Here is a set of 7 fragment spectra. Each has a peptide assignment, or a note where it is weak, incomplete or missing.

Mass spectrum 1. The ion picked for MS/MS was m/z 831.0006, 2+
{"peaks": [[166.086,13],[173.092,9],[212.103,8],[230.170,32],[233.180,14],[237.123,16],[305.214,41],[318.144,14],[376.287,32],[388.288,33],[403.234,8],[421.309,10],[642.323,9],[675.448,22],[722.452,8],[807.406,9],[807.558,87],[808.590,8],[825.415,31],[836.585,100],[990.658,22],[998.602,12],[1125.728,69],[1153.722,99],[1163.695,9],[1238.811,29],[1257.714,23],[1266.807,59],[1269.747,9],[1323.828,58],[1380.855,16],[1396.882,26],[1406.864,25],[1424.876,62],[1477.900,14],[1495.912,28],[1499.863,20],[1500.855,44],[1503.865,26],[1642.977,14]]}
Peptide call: (+304.21)-VK(+304.21)PGYLGTAF
Probability correct: 99%
Mods: a TMTpro tag on the N-terminus and a TMTpro tag on K2
Chemical formula: C67[13C]14H127N13[15N]4O19
Theoretical neutral mass: 1659.9845 Da
Error: +1.3 ppm
Organism: Mus musculus
Order not fixed by the main ion series: P3-G4
Ions assigned: y1 (166.086), y2 (237.123), y8 (825.415), y9 (1257.714), b2 (836.585), b4 (990.658), b5 (1153.722), b6 (1266.807), b7 (1323.828), b8 (1424.876), b9 (1495.912), y8-H2O (807.406), b8-H2O (1406.864), b9-H2O (1477.900), a1 (376.287), a2 (808.590), a5 (1125.728), a6 (1238.811), a8 (1396.882), int(TA) (173.092), int(PGY) (318.144), tag ion (305.214)

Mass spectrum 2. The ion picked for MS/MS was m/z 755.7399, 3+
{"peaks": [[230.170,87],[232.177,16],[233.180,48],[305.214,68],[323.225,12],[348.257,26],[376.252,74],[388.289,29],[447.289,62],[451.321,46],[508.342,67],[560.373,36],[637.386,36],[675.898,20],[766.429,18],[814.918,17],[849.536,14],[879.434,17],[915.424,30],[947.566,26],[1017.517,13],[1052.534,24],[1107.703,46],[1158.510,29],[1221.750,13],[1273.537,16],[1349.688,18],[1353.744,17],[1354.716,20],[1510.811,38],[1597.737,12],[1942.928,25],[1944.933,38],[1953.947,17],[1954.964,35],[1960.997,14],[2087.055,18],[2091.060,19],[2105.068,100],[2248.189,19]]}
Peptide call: [+304.2071]-AAIK[+304.2071]DNEC[+45.9877]EEGK[+304.2071]
Probability correct: 90%
Organism: Mus musculus
Ions assigned: y1 (451.321), y2 (508.342), y3 (637.386), y4 (766.429), y5 (915.424), y7 (1158.510), y8 (1273.537), b1 (376.252), b2 (447.289), b3 (560.373), b5 (1107.703), b6 (1221.750), b7++ (675.898), b9++ (814.918), b10++ (879.434), a1 (348.257), tag ion (305.214)

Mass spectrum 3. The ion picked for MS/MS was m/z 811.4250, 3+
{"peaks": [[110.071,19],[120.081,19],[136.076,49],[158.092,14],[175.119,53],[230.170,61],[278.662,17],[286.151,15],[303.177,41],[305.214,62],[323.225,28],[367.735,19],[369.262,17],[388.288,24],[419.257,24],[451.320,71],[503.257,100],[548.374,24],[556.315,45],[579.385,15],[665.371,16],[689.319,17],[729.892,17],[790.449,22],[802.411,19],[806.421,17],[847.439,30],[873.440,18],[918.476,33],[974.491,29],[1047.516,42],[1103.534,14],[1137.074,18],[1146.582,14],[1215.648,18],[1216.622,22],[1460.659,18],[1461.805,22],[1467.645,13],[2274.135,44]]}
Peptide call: [+304.2071]-K[+304.2071]QC[+45.9877]SNLETAIADAEQR selected as M+1
Probability correct: 90%
Ions assigned: y1 (175.119), y2 (303.177), y4 (503.257), y6 (689.319), y7 (802.411), y8 (873.440), y9 (974.491), y10 (1103.534), y11 (1216.622), b1++ (369.262), b5 (1215.648), y1-NH3 (158.092), y2-NH3 (286.151), b9-H2O++ (806.421), tag ion (305.214)

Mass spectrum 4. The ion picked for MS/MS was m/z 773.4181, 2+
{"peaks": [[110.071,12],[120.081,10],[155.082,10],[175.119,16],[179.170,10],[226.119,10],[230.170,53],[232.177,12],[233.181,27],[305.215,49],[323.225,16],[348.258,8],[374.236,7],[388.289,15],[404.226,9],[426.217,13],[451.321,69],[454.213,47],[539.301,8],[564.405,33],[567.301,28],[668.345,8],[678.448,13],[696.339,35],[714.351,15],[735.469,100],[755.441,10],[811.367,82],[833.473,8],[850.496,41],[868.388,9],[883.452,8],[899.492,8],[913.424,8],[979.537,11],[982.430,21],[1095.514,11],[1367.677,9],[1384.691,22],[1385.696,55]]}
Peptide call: [+304.2071]-C[+45.9877]LEN[+0.9840]GNLK[+304.2071]
Probability correct: 90%
Organism: Mus musculus
Ions assigned: y1 (451.321), y2 (564.405), y3 (678.448), y4 (735.469), y5 (850.496), y6 (979.537), b1 (454.213), b2 (567.301), b3 (696.339), b4 (811.367), b5 (868.388), b6 (982.430), b7 (1095.514), y5-NH3 (833.473), a1 (426.217), a2 (539.301), a3 (668.345), tag ion (305.215)

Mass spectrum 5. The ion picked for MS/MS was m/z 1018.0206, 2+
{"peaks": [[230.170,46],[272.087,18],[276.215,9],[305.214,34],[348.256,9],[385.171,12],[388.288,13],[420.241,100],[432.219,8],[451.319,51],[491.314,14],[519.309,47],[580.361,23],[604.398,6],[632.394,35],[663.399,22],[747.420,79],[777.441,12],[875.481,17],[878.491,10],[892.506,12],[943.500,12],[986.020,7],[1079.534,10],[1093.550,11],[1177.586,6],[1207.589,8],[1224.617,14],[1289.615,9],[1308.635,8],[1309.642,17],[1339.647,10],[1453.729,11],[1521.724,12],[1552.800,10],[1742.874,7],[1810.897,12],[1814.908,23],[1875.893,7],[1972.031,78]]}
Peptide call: (+304.21)-DVLDQW(+31.99)TNM(+15.99)EK(+304.21)
Probability correct: 90%
Mods: a TMTpro tag on the N-terminus, dioxidation on W6, oxidation on M9 and a TMTpro tag on K11
Chemical formula: C75[13C]14H141N17[15N]4O30S
Theoretical neutral mass: 2034.0225 Da
Error: +2.0 ppm
Organism: Mus musculus
Order not fixed by the main ion series: T7-N8
Ions assigned: y1 (451.319), y2 (580.361), b1 (420.241), b2 (519.309), b3 (632.394), b4 (747.420), b5 (875.481), b6 (1093.550), b8 (1308.635), y3-CH4SO (663.399), y4-CH4SO (777.441), y5-CH4SO (878.491), y7-CH4SO (1224.617), y8-CH4SO (1339.647), a2 (491.314), a3 (604.398), precursor-CH4SO++ (986.020), tag ion (305.214)

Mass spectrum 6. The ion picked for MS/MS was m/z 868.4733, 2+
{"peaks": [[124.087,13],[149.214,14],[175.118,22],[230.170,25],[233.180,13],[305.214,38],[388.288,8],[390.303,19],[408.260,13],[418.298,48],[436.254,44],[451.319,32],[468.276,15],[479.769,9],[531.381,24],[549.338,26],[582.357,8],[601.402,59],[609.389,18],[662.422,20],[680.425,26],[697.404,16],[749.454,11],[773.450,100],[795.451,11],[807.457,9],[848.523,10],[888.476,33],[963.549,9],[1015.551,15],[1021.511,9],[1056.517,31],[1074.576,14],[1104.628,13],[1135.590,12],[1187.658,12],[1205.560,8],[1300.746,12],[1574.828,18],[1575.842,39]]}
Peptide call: [+304.2071]-LLC[+45.9877]W[+3.9949]ADAGTK[+304.2071]
Probability correct: 40%
Ions assigned: y1 (451.319), y3 (609.389), y4 (680.425), y5 (795.451), y8 (1205.560), b1 (418.298), b2 (531.381), b6 (1056.517), a1 (390.303), tag ion (305.214)

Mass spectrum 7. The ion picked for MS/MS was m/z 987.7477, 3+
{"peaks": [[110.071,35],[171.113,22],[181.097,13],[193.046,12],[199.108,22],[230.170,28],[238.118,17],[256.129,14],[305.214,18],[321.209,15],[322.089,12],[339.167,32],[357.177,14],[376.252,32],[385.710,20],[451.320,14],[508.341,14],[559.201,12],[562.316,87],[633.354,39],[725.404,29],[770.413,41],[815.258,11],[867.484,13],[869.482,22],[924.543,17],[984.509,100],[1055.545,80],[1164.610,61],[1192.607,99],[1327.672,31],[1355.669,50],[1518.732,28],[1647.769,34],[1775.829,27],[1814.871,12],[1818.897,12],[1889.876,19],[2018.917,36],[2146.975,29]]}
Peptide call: [+304.2071]-AADAHVDAHYYEQNEQPTGTC[+45.9877]AAC[+45.9877]
Probability correct: 90%
Organism: Mus musculus
Ions assigned: y8 (815.258), b1 (376.252), b3 (562.316), b4 (633.354), b5 (770.413), b5++ (385.710), b6 (869.482), b7 (984.509), b8 (1055.545), b9 (1192.607), b10 (1355.669), b11 (1518.732), b12 (1647.769), b13 (1775.829), b14 (1889.876), b15 (2018.917), b16 (2146.975), a9 (1164.610), a10 (1327.672), int(PT-CO) (171.113), int(PT-H2O) (181.097), int(PT) (199.108), int(PTG-H2O) (238.118), int(PTG) (256.129), int(TC[+45.9877]A) (322.089), int(PTGT) (357.177), H immonium (110.071), tag ion (305.214)

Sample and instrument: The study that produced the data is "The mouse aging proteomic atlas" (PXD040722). The specimen is from Mus musculus. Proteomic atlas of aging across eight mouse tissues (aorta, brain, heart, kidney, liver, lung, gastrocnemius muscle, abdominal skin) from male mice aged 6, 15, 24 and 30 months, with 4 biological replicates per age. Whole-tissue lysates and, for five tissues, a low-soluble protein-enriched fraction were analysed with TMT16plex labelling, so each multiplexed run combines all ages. Enzymatic digestion was performed using trypsin. Instrument: Orbitrap Fusion Lumos.